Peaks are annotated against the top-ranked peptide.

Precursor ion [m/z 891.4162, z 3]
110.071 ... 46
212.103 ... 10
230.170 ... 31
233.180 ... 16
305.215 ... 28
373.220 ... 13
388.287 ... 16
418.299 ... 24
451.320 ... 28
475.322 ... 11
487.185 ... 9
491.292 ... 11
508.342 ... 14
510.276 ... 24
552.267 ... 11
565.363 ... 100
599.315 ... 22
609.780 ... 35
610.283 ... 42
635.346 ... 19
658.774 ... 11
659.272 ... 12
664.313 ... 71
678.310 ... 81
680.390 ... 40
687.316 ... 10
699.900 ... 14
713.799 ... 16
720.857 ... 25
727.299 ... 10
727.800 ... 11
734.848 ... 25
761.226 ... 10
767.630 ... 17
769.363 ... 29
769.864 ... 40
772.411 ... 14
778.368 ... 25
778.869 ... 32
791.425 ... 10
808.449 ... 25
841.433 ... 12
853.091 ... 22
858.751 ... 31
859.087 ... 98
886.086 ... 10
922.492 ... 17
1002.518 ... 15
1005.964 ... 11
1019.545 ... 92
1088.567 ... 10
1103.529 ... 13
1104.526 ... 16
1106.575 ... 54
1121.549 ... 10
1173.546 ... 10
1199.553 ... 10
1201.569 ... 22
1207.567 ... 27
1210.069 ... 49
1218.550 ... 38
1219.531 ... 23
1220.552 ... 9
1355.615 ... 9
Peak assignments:
565.363 → y3
1019.545 → y7
678.310 → b9-H3PO4++
1106.575 → y8
110.071 → imm(H)
610.283 → b8-H3PO4++ 13C
680.390 → y4
1218.550 → b8-H3PO4
609.780 → b8-H3PO4++
778.869 → b11-H3PO4++ 13C
305.215 → intact tag
451.320 → y1
734.848 → b10-H3PO4++
778.368 → b11-H3PO4++
808.449 → y5
418.299 → b1
510.276 → y7++
635.346 → b3
922.492 → y6
1104.526 → b7-H3PO4 13C
1002.518 → y7-NH3
508.342 → y2
772.411 → b4
1103.529 → b7-H3PO4
841.433 → b5-H3PO4
659.272 → b8++ 13C
727.800 → b9++ 13C
475.322 → b2
552.267 → b7-H3PO4++
658.774 → b8++
791.425 → y5-NH3
1088.567 → y8-H2O
212.103 → internal PN
727.299 → b9++
1355.615 → b9-H3PO4
Top hit: [+304.2071]-LGC[+57.0215]HS[+79.9663]FDDHLSPNQDGGK[+304.2071]
Assignment confidence: 0.99
Runners-up: none
Mods: a TMTpro tag on the N-terminus, carbamidomethylation on C3, phosphorylation on S5 and a TMTpro tag on K18; Formula: C98[13C]14H173N28[15N]4O39PS; Calculated monoisotopic mass: 2671.2347 Da; Cleavages seen: 14 of 17; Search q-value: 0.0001; From protein: Protein unc-80 homolog (Unc80, Q8BLN6); Precursor neutral mass: 2671.227 Da; Order taken from the database: S5-D8

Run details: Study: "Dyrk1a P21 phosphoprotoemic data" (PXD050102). The sample was taken from Mus musculus. Whole brains snap-frozen, trypsin-digested, fractionated by solid-phase extraction; phosphopeptides enriched by site-specific antibody immunoaffinity (protein A beads); LC-MS/MS on Orbitrap Fusion. Experimental condition: material: whole brain; time: postnatal day 21; extract: phosphopeptide immunoaffinity enrichment. Protein digestion was performed with trypsin. Tandem mass spectra were obtained on Orbitrap Fusion by means of HCD fragmentation.